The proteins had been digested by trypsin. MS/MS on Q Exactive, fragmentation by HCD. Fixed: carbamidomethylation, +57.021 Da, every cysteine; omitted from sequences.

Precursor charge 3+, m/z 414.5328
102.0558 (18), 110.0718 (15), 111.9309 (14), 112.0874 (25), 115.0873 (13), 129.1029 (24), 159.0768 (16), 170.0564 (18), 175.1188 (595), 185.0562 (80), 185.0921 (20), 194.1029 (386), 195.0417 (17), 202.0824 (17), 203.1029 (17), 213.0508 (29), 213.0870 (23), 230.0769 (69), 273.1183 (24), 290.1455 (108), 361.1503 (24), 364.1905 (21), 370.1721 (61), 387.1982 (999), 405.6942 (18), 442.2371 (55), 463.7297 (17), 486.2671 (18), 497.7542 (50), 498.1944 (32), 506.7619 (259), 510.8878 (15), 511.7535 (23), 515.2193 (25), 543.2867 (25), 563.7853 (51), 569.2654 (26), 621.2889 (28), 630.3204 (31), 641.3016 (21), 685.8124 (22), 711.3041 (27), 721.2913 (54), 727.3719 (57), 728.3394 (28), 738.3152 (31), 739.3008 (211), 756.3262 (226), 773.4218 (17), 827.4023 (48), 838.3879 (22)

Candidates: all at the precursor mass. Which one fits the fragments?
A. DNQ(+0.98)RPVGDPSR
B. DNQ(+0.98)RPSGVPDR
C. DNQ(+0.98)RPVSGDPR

Option B, DNQ(+0.98)RPSGVPDR.

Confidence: 0.99
Peak labels:
112.09  Imm-R-NH3
175.12  y(1)
185.09  int PS
194.10  y(3)++
202.08  a(2)
213.05  b(2)-NH3
213.09  int PD
230.08  b(2)
273.12  y(2)-NH3
290.15  y(2)
364.19  y(7)++
370.17  y(3)-NH3
387.20  y(3)
442.24  y(8)++
486.27  y(4)
497.75  y(9)-H2O++
498.19  b(4)-NH3
506.76  y(9)++
515.22  b(4)
543.29  y(5)
563.79  y(10)++
630.32  y(6)
727.37  y(7)
738.32  b(7)-H2O
739.30  b(7)-NH3
756.33  b(7)